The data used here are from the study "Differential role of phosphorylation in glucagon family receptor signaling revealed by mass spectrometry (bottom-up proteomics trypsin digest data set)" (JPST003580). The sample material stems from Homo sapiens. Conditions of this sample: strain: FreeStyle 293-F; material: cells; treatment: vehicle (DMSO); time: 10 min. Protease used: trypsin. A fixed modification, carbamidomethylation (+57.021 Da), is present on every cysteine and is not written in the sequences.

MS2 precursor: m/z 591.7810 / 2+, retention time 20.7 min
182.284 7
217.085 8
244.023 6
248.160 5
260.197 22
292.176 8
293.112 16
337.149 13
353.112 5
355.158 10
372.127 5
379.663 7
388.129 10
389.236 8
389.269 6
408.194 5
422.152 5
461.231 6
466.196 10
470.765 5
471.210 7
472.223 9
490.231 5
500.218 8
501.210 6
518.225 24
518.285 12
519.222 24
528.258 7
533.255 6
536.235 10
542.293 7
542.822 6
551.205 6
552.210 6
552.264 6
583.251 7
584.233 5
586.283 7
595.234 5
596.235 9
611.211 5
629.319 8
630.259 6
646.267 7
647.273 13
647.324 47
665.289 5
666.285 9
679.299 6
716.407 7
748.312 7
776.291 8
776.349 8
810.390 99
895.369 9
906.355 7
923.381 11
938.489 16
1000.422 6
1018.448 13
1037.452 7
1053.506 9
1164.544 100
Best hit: EDKYEEEIK (firm)
Modified residues: none | Chemical formula: C51H79N11O21 | Calculated monoisotopic mass: 1181.5452 Da | Precursor error: +1.9 ppm | Bond coverage: 7 of 8 | Precursor neutral mass: 1181.547 Da
Marked peaks:
ion	m/z
y2	260.20
y3	389.24
y4	518.29
y5	647.32
y6	810.39
y7	938.49
y8	1053.51
b4	536.24
b5	665.29
b7	923.38
y5-H2O	629.32
y7-NH3²⁺	461.23
b3-H2O	355.16
b4-H2O	518.23
b5-H2O	647.27
b8-H2O	1018.45
a2	217.09
a7	895.37
YE internal	293.11